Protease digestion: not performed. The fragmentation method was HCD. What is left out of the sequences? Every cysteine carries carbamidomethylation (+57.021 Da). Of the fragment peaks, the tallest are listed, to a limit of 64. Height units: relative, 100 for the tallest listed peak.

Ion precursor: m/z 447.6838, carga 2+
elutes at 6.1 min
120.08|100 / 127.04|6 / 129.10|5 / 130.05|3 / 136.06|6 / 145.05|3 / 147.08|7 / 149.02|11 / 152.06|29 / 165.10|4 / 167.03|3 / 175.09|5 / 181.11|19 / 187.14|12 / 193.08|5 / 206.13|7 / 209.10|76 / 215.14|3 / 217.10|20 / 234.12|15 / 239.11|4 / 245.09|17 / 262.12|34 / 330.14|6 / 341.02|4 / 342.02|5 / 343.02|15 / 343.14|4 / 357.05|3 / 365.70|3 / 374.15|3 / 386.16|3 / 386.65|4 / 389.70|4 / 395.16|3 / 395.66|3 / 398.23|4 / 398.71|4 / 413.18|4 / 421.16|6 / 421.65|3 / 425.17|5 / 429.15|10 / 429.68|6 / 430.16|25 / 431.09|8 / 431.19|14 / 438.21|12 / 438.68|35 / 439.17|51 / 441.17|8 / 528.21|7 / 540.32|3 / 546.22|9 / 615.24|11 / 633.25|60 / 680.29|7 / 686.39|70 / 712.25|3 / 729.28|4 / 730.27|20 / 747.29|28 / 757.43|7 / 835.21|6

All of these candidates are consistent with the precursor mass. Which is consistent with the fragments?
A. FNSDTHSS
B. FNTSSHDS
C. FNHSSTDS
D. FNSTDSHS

Selected: A, FNSDTHSS. Matched b and y ions by option: 9 for A, 5 for B, 5 for C and 7 for D.

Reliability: 99%
Peak annotations: 120.08 -> imm. F | 193.08 -> y2+ | 234.12 -> a2+ | 239.11 -> int. TH | 245.09 -> b2-NH3+ | 262.12 -> b2+ | 330.14 -> y3+ | 374.15 -> y7++ | 386.16 -> b7-H2O++ | 386.65 -> b7-NH3++ | 395.16 -> b7++ | 413.18 -> y4-H2O+ | 431.19 -> y4+ | 438.68 -> p-H2O++ | 439.17 -> p-NH3++ | 441.17 -> int. SDTH | 528.21 -> y5-H2O+ | 546.22 -> y5+ | 615.24 -> y6-H2O+ | 633.25 -> y6+ | 729.28 -> y7-H2O+ | 730.27 -> y7-NH3+ | 747.29 -> y7+